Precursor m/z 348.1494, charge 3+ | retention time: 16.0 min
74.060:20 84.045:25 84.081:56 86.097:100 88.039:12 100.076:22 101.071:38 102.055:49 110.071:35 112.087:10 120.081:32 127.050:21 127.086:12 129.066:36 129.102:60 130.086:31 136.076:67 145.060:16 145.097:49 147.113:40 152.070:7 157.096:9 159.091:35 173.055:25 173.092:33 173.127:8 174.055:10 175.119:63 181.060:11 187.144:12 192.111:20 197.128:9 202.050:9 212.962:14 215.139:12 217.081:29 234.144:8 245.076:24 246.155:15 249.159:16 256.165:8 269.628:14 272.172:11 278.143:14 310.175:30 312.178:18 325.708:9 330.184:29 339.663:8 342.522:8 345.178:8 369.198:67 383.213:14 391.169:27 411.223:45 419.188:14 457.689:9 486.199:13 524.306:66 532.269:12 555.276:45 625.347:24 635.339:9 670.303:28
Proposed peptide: AGDEDWGHR - 99%
Calculated monoisotopic mass: 1041.4264 Da
Precursor error: -0.0 ppm
Matched intensity: 33%
Cleavages seen: 7 of 8
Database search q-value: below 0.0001
Organism: Bos taurus
Precursor neutral mass: 1041.426 Da
Labelled peaks:
| m/z | ion |
|---|---|
| 84.045 | imm. E-H2O |
| 88.039 | imm. D |
| 101.071 | a(2) |
| 102.055 | imm. E |
| 110.071 | imm. H |
| 112.087 | imm. R-NH3 |
| 129.066 | b(2) |
| 159.091 | imm. W |
| 175.119 | y(1) |
| 269.628 | y(4)-NH3 2+ |
| 278.143 | y(4) 2+ |
| 312.178 | y(2) |
| 369.198 | y(3) |
| 391.169 | y(6)-H2O 2+ |
| 457.689 | y(7) 2+ |
| 486.199 | y(8) 2+ |
| 555.276 | y(4) |
| 670.303 | y(5) |

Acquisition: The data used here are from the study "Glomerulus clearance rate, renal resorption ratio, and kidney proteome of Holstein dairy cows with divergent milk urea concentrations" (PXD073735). The specimen is from Bos taurus. Kidney cortex and medulla powder was lysed, separated by SDS-PAGE, and each lane cut into 10 slices for in-gel trypsin digestion. Peptides were run on EASY-nLC 1200 C18 nanoLC with a Q Exactive HF Orbitrap; slice data merged per animal. Sample conditions: strain: German Holstein; material: kidney cortex and medulla; medium: total mixed ration, 15% crude protein. The proteins had been digested by trypsin. Mass spectrometer: Q Exactive HF.